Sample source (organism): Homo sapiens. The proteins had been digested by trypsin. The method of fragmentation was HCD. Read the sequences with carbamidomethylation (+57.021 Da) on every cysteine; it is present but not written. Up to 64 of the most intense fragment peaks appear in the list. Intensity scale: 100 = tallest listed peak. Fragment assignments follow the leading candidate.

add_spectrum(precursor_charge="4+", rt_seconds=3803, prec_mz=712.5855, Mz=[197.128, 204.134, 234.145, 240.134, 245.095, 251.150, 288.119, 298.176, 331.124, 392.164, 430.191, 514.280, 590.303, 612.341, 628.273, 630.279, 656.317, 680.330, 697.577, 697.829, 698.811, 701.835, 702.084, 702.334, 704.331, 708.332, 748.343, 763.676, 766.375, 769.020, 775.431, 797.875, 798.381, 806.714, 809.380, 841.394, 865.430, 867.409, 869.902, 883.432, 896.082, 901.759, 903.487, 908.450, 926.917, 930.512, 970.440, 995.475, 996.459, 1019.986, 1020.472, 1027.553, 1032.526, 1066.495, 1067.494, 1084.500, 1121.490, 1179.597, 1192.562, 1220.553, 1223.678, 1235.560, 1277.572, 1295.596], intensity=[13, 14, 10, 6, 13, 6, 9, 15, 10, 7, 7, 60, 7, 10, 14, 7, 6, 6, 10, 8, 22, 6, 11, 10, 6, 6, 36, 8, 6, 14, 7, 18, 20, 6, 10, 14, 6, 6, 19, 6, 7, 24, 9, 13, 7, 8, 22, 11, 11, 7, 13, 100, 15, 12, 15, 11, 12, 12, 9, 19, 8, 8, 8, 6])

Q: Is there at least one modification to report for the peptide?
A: Yes, it bears carbamylation on the N-terminus.

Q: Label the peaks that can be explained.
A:
y(2) +SK: 234.145
y(5) +SCF: 628.273
y(10)++: 630.279
y(11)++ +H: 698.811
y(12)++ +V: 748.343
y(13)++ +V: 797.875
y(14)++ +S: 841.394
y(15)++ +G: 869.902
y(16)++ +N: 926.917
y(17)++ +S: 970.440
y(18)++ +V: 1019.986
y(19)++ +E: 1084.500
y(20)+++ +H: 769.020
y(21)+++ +L: 806.714
y(24)+++ +GEV: 901.759
b(3) +[+43.0058]-TGE: 331.124
b(4) +V: 430.191
b(6) +LH: 680.330
b(7) +E: 809.380
b(8) +V: 908.450
b(9) +S: 995.475
b(12)-H2O: 1235.560
precursor-NH3++++: 708.332
y(13)++ isotope: 798.381

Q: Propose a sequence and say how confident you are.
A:
- [+43.0058]-TGEVLHEVSNGSVVHRLCSDSCFSK (confidence 99%)